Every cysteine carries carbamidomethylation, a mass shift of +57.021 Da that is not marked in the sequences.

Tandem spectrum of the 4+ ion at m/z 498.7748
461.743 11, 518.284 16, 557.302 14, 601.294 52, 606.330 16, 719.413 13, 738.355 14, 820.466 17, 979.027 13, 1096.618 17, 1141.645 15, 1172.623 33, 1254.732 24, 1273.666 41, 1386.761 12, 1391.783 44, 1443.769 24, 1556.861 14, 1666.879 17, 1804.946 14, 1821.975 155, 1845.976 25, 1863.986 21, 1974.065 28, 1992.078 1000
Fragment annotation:
p: 1992.078
y15: 1821.975
y4: 601.294
b13: 1391.783
y10: 1273.666
y9: 1172.623
b16: 1845.976
b12: 1254.732
y12: 1443.769
y14-H2O: 1666.879
b8: 820.466
y8^2+: 518.284
b6: 606.330
b11: 1141.645
y13: 1556.861
y5: 738.355
y15-NH3: 1804.946
b7: 719.413
y11: 1386.761
y7^2+: 461.743
Putative peptide: GLHQLGLTHLAIHYYQK [0.99]
PTMs: none
Monoisotopic mass: 1991.0741 Da
Error: -2.0 ppm
Bonds covered: 12 of 16
Protein's organism: Mus musculus
Observed mass: 1991.070 Da
Residues the ladder does not order: G1-L2, H3-Q4, Y14-Q16

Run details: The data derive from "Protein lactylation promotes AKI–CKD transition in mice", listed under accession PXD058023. Source organism: Mus musculus. The digestion used trypsin. Run on timsTOF Pro. Multiply charged fragments may be listed at their singly charged m/z, since the data were charge-deconvoluted.